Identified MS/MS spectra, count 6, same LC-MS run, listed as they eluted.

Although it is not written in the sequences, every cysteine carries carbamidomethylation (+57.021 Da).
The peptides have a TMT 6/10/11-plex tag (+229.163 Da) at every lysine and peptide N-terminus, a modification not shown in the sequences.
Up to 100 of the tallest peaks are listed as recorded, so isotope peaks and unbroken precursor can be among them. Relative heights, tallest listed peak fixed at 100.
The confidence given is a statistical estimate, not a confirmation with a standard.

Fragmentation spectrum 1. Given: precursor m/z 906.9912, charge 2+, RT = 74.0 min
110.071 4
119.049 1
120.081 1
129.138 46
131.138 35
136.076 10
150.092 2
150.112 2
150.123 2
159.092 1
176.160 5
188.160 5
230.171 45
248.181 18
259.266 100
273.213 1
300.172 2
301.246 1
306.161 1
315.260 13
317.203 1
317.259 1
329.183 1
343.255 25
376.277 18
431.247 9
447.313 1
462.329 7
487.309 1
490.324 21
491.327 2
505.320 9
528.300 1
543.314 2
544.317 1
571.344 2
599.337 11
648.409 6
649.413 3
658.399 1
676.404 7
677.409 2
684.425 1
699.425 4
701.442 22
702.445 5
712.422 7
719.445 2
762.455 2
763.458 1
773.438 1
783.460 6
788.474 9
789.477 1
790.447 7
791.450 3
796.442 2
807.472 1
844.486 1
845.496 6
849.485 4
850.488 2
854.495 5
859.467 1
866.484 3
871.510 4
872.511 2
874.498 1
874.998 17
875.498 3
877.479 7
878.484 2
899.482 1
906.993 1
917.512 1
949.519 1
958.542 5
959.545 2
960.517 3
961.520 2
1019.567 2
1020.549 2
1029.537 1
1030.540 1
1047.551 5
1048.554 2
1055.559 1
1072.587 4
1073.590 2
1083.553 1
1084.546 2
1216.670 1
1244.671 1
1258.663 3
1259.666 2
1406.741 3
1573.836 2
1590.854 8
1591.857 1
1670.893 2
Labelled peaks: imm. F = 120.081 | reporter ion = 129.138 | reporter ion = 131.138 | imm. W = 159.092 | tag ion = 230.171 | a1 = 315.260 | b1 = 343.255 | y1 = 376.277 | a2 = 462.329 | y2-H2O = 487.309 | b2 = 490.324 | b2 isotope = 491.327 | y2 = 505.320 | a3 = 648.409 | a3 isotope = 649.413 | b3-H2O = 658.399 | b3 = 676.404 | b3 isotope = 677.409 | y4 = 701.442 | y4 isotope = 702.445 | a4 = 762.455 | a4 isotope = 763.458 | y5 = 788.474 | y5 isotope = 789.477 | b4 = 790.447 | b4 isotope = 791.450 | a5 = 849.485 | a5 isotope = 850.488 | b5-H2O = 859.467 | y6-CH4SO = 871.510 | y6-CH4SO isotope = 872.511 | precursor-CH4SO^2+ = 874.498 | precursor-CH4SO^2+ isotope = 874.998 | precursor-CH4SO^2+ 2nd isotope = 875.498 | b5 = 877.479 | b5 isotope = 878.484 | y7-CH4SO = 958.542 | y7-CH4SO isotope = 959.545 | b6-CH4SO = 960.517 | b6-CH4SO isotope = 961.520 | b7-CH4SO = 1047.551 | b7-CH4SO isotope = 1048.554 | y8-CH4SO = 1072.587 | y8-CH4SO isotope = 1073.590 | y9-CH4SO = 1258.663 | y9-CH4SO isotope = 1259.666
Possible identities:
1. LFWNSM(ox)SPVEK at M+1: firm, 99%

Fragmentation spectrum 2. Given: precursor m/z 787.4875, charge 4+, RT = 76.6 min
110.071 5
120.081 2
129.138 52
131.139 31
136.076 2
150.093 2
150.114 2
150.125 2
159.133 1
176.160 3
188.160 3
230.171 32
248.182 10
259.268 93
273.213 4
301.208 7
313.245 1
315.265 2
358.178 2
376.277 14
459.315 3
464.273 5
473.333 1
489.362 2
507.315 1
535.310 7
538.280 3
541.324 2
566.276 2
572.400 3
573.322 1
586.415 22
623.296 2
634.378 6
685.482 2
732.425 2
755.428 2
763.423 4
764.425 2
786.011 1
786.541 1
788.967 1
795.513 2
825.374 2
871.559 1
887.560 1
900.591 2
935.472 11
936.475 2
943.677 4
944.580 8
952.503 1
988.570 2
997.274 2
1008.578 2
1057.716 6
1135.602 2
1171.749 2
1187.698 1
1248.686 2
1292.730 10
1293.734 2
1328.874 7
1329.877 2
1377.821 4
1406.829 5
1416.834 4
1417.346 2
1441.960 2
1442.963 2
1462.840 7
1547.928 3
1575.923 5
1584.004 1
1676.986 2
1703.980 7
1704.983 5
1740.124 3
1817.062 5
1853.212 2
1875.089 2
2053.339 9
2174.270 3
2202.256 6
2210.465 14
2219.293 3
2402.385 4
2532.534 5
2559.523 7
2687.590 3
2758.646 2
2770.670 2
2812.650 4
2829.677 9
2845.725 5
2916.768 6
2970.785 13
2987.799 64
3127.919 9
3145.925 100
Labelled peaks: reporter ion = 129.138 | reporter ion = 131.139 | imm. Y = 136.076 | tag ion = 230.171 | a1 = 273.213 | b1 = 301.208 | y1 = 376.277 | b2 = 464.273 | y2 = 489.362 | a3 = 507.315 | b3 = 535.310 | y3 = 586.415 | b4 = 634.378 | b5 = 763.423 | b5 isotope = 764.425 | b7 = 935.472 | b7 isotope = 936.475 | y4 = 943.677 | y5 = 1057.716 | b8 = 1292.730 | b8 isotope = 1293.734 | y8 = 1328.874 | y8 isotope = 1329.877 | y9 = 1441.960 | y9 isotope = 1442.963 | b10 = 1462.840 | a11 = 1547.928 | b11 = 1575.923 | b12 = 1703.980 | b12 isotope = 1704.983 | y12 = 1740.124 | b13 = 1817.062 | y13 = 1853.212 | a17 = 2174.270 | b17 = 2202.256 | y14 = 2210.465 | b18 = 2559.523
Possible identities:
1. AYAVEGDKIGLQIGTLNKPIK at M+2: firm, 99%

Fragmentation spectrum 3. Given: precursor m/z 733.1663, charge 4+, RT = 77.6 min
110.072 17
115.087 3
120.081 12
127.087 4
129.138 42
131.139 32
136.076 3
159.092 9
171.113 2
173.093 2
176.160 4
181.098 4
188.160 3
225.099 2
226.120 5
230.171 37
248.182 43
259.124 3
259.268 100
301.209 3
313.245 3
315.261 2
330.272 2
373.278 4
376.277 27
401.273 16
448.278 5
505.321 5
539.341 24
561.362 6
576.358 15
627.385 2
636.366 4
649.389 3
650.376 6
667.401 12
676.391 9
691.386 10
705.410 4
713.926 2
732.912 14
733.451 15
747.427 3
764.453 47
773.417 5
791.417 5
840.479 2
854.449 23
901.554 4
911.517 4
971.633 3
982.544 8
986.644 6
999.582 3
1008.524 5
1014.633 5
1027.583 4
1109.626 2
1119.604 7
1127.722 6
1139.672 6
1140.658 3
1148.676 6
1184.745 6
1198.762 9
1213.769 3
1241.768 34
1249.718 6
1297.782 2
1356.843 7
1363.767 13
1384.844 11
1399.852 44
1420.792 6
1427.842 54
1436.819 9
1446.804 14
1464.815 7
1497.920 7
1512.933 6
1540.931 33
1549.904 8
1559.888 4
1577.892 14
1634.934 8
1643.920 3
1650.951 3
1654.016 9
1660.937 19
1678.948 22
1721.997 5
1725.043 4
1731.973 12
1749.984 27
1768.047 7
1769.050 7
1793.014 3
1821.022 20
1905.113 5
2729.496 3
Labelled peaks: imm. F = 120.081 | reporter ion = 129.138 | reporter ion = 131.139 | imm. Y = 136.076 | tag ion = 230.171 | b1 = 301.209 | y1 = 376.277 | b2 = 448.278 | y2 = 539.341 | b3 = 561.362 | y3-H2O = 649.389 | y3-NH3 = 650.376 | y3 = 667.401 | b4 = 676.391 | y4-NH3 = 747.427 | y4 = 764.453 | b5 = 791.417 | y5 = 911.517 | y7 = 1109.626 | b6 = 1148.676 | b7 = 1249.718 | b8 = 1363.767 | a9 = 1436.819 | b9-H2O = 1446.804 | b9 = 1464.815 | a10 = 1549.904 | b10-H2O = 1559.888 | b10 = 1577.892 | a11 = 1650.951 | b11-H2O = 1660.937 | b11 = 1678.948 | a12 = 1721.997 | b12-H2O = 1731.973 | b12 = 1749.984 | b13 = 1821.022
Possible identities:
1. AFLN(deam)DKTNTITAAPTFPQYK: firm, 99%

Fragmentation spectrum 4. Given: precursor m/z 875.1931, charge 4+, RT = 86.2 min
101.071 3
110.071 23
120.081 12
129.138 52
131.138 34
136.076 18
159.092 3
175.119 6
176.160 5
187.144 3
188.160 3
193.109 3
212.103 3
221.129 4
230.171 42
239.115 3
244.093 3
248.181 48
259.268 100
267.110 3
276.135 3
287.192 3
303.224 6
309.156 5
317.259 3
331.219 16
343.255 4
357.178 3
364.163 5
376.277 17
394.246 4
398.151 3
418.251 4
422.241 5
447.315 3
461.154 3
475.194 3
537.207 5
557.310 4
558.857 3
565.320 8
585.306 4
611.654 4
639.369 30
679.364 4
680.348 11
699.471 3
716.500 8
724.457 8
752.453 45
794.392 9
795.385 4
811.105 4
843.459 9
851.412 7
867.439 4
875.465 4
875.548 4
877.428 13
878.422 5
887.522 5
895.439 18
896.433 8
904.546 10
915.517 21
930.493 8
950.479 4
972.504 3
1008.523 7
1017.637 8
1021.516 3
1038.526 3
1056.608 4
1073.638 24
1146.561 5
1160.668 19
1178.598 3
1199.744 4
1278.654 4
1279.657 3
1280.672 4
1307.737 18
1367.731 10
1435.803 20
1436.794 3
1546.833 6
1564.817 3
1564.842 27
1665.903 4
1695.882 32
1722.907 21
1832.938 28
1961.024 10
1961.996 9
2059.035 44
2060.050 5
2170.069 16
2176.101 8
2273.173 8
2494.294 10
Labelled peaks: imm. Q = 101.071 | imm. H = 110.071 | imm. F = 120.081 | reporter ion = 129.138 | reporter ion = 131.138 | imm. Y = 136.076 | int PN = 212.103 | tag ion = 230.171 | int EH-CO = 239.115 | int EH = 267.110 | int FQ = 276.135 | a1 = 303.224 | int PPN = 309.156 | b1 = 331.219 | int PEH = 364.163 | y1 = 376.277 | int EHM = 398.151 | int PPNL = 422.241 | int PPNLY = 585.306 | y13^3+ = 611.654 | b4 = 639.369 | y4-NH3 = 699.471 | y4 = 716.500 | a5 = 724.457 | b5 = 752.453 | a6 = 887.522 | b6 = 915.517 | y15-NH3^2+ = 1021.516 | y7-NH3 = 1056.608 | y7 = 1073.638 | y8 = 1160.668 | y9 = 1307.737 | y10 = 1435.803 | y10 isotope = 1436.794 | y11-H2O = 1546.833 | y11 = 1564.842 | y12 = 1695.882 | y13 = 1832.938 | y14 = 1961.996 | y15 = 2059.035 | y15 isotope = 2060.050 | y16-NH3 = 2170.069
Possible identities:
1. TPPNLYM(ox)TFQPEHMEQFSPMEALRK at M+1: firm, 98%

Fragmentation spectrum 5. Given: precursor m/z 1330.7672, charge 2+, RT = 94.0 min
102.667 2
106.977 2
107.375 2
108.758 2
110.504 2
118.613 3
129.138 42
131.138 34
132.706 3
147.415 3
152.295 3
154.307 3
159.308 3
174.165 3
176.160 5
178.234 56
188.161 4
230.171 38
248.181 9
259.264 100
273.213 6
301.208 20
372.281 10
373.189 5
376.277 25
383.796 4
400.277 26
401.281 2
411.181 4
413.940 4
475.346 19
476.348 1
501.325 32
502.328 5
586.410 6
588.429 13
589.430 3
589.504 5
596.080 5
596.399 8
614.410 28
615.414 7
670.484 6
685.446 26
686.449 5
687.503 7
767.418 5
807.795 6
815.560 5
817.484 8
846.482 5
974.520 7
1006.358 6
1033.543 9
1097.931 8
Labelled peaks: reporter ion = 129.138 | reporter ion = 131.138 | tag ion = 230.171 | a1 = 273.213 | b1 = 301.208 | a2 = 372.281 | int PFGA = 373.189 | y1 = 376.277 | b2 = 400.277 | b2 isotope = 401.281 | y2 = 475.346 | y2 isotope = 476.348 | b3 = 501.325 | b3 isotope = 502.328 | y3 = 588.429 | y3 isotope = 589.430 | b4-H2O = 596.399 | b4 = 614.410 | b4 isotope = 615.414 | b5 = 685.446 | b5 isotope = 686.449 | y4 = 687.503 | y6 = 815.560 | b7 = 974.520
Possible identities:
1. AVTLACEGVNAGIGGPFGAVIVK at M+2: firm, 98%

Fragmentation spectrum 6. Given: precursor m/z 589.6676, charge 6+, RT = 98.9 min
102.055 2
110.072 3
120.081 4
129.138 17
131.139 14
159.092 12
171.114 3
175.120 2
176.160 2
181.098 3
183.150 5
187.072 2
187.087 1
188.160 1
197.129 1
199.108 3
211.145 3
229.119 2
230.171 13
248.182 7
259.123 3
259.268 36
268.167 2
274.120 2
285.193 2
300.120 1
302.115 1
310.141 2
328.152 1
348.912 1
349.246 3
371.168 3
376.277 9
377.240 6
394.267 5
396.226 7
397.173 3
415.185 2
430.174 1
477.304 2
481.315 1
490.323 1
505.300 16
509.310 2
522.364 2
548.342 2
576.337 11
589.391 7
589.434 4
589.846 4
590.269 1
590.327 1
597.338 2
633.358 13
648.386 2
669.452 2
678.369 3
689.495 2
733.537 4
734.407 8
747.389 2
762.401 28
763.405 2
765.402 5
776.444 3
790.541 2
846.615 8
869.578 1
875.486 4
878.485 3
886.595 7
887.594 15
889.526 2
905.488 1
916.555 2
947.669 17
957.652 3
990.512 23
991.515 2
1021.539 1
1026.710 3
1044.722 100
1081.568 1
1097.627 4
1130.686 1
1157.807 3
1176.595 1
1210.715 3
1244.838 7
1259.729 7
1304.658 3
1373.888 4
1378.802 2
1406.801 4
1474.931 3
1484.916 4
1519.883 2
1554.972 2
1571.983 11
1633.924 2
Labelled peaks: imm. E = 102.055 | imm. F = 120.081 | reporter ion = 129.138 | reporter ion = 131.139 | imm. W = 159.092 | int LG = 171.114 | int PT-H2O = 181.098 | int PL-CO = 183.150 | int GE = 187.072 | int PT = 199.108 | int PL = 211.145 | int LD = 229.119 | tag ion = 230.171 | int PLG = 268.167 | int DW-CO = 274.120 | int DW = 302.115 | int PTE-H2O = 310.141 | int PTE = 328.152 | y5^3+ = 348.912 | a1 = 349.246 | y1 = 376.277 | b1 = 377.240 | int PLGQ = 396.226 | int GELD = 415.185 | int DWAG = 430.174 | a2 = 477.304 | b2 = 505.300 | int PLGQL = 509.310 | a3 = 548.342 | b3 = 576.337 | b4 = 633.358 | int PTLK = 669.452 | y2 = 733.537 | a5 = 734.407 | b5 = 762.401 | b5 isotope = 763.405 | y3 = 846.615 | b6 = 875.486 | y4 = 947.669 | b7 = 990.512 | b7 isotope = 991.515 | y5-H2O = 1026.710 | y5 = 1044.722 | y6 = 1157.807 | b8 = 1176.595 | y7 = 1244.838 | b10 = 1304.658 | y8 = 1373.888 | y9 = 1474.931 | y10 = 1571.983
Possible identities:
1. FQAGELDWAGM(ox)PLGQLPTESLPTLKK at M+2: good, 95%

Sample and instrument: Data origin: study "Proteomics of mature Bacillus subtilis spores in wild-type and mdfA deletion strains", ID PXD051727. The sample was prepared from Bacillus subtilis PY79. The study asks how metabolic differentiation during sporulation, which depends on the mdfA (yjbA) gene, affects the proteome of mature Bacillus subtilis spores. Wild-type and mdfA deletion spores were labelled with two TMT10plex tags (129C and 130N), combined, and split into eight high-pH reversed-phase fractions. Sample details: strain: PY79; material: mature spores; extract: high pH reversed-phase peptide fraction; fraction: 7. Digest: trypsin. Spectrometer: Orbitrap Fusion.